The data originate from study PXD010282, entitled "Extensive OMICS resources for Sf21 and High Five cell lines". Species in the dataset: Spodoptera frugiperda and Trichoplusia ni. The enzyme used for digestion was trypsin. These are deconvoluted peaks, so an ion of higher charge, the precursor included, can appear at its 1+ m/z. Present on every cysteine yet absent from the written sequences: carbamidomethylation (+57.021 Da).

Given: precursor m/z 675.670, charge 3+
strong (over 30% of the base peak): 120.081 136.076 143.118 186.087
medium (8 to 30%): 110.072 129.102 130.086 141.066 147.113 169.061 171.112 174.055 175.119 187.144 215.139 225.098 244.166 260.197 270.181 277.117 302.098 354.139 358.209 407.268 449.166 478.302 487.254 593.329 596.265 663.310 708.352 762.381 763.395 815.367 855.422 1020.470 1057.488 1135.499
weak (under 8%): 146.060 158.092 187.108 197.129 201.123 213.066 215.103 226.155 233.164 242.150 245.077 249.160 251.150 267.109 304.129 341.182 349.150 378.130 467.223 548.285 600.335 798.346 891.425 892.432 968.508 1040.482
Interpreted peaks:
ion	m/z
y1 +K	147.11
y2 +L	260.20
y3 +F	407.27
y4 +A	478.30
y5 +D	593.33
y6 +D	708.35
y7 +F	855.42
y8 +L	968.51
b2 +AN	186.09
b3 +Y	349.15
b7	815.37
b9 +LE	1057.49
y1-H2O	129.10
y1-NH3	130.09
b2-NH3	169.06
b7-NH3	798.35
a2	158.09
internal LS	201.12
internal SH	225.10
internal HE	267.11
internal DDA	302.10
internal SHE	354.14
internal FDD	378.13
internal FDDA	449.17
internal LSHE	467.22
imm(H)	110.07
imm(F)	120.08
imm(Y)	136.08
Putative peptide: ANYLSHELELFDDAFLK
Reliability: high
Other possibilities: none found
Intensity explained: 56% | Cleavages seen: 11 of 16 | Measured neutral mass: 2023.988 Da